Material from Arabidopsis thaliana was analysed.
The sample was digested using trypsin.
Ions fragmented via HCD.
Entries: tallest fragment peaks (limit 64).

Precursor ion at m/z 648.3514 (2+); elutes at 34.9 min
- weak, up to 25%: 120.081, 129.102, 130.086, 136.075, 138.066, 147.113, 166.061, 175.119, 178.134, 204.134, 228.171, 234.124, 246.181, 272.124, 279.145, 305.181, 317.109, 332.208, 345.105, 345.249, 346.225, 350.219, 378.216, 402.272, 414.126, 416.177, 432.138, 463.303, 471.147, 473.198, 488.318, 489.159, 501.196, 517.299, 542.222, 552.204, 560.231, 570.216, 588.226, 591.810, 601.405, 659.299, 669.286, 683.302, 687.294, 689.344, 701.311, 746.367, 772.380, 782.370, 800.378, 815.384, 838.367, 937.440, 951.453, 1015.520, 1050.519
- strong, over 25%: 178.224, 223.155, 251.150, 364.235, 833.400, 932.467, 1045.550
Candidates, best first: {"LHLVSGGDDGVVK": "confident, 99%"}
Error: +0.1 ppm | Share of listed intensity explained: 63% | Backbone bonds with an ion: 11 of 12 | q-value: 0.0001
Annotated peaks: y1 = 147.113, y2 = 246.181, y3 = 345.249, y4 = 402.272, y5 = 517.299, y7 = 689.344, y8 = 746.367, y9 = 833.400, y10 = 932.467, y11 = 1045.550, y12++ = 591.810, b2 = 251.150, b3 = 364.235, b4 = 463.303, b10 = 951.453, b11 = 1050.519, y1-H2O = 129.102, y1-NH3 = 130.086, y2-H2O = 228.171, y9-H2O = 815.384, b3-H2O = 346.225, a2 = 223.155, DGV internal = 272.124, SGGD internal = 317.109, GGDD internal = 345.105, HLV internal = 350.219